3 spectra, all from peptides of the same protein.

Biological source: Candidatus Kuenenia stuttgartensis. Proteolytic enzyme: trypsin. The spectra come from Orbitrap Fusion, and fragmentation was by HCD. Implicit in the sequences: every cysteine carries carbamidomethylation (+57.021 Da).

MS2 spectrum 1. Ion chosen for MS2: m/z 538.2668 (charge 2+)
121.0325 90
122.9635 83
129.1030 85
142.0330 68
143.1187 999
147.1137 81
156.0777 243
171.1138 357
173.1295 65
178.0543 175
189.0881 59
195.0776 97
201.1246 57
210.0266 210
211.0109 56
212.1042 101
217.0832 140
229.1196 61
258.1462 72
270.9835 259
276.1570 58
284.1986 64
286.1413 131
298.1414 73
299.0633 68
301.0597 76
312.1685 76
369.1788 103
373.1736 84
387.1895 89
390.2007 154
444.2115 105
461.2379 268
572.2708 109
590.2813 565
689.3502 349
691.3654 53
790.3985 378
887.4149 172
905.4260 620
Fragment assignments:
147.1137  y1 +K
276.1570  y2 +E
390.2007  y3 +N
461.2379  y4 +A
590.2813  y5 +E
689.3502  y6 +V
790.3985  y7 +T
905.4260  y8 +D
171.1138  b2 +GL
286.1413  b3 +D
387.1895  b4 +T
129.1030  y1-H2O
373.1736  y3-NH3
444.2115  y4-NH3
572.2708  y5-H2O
887.4149  y8-H2O
369.1788  b4-H2O
143.1187  a2
258.1462  a3
173.1295  internal TV-CO
189.0881  internal DT-CO
201.1246  internal TV
217.0832  internal DT
229.1196  internal LD
Likeliest peptide: GLDTVEANEK - very high

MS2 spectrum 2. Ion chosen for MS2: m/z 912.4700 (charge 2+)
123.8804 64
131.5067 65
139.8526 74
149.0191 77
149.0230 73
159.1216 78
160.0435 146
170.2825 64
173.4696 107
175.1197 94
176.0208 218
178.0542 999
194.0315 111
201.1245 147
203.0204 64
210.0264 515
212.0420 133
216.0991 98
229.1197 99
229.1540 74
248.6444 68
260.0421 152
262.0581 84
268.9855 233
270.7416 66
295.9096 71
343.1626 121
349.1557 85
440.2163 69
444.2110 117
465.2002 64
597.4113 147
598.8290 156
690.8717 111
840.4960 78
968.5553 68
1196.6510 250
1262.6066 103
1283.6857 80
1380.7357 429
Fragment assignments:
175.1197  y1 +R
597.4113  y5
840.4960  y7 +NE
968.5553  y8 +Q
1196.6510  y10 +PM
598.8290  y10 2+
1283.6857  y11 +S
1380.7357  y12 +P
690.8717  y12 2+
229.1197  b2 +DI
343.1626  b3 +N
444.2110  b4 +T
201.1245  a2
Likeliest peptide: DINTPSPMQNEPILVR - very high

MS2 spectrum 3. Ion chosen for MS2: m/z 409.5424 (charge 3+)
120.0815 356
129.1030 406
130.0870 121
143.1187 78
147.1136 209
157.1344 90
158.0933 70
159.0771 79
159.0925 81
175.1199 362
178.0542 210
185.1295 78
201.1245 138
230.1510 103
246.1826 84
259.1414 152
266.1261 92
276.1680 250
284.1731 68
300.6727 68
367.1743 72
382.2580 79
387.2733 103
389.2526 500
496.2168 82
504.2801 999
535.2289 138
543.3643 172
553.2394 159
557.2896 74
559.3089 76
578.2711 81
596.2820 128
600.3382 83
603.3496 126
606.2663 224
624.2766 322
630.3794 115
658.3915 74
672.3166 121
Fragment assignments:
175.1199  y1 +R
276.1680  y2 +T
389.2526  y3 +L
504.2801  y4 +D
603.3496  y5 +V
266.1261  b3 +AGH
367.1743  b4 +T
496.2168  b5 +E
553.2394  b6 +G
624.2766  b7 +A
158.0933  y1-NH3
259.1414  y2-NH3
535.2289  b6-H2O
606.2663  b7-H2O
596.2820  a7
Likeliest peptide: AGHTEGAVDLTR - very high

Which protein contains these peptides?
Riboflavin biosynthesis protein RibBA (ribA, Q1Q2L0, Kuenenia stuttgartiensis).

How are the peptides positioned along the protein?
AGHTEGAVDLTR (141-152), DINTPSPMQNEPILVR (246-261), GLDTVEANEK (323-332).

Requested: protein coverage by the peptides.
covered=38; length=408 residues; coverage=9%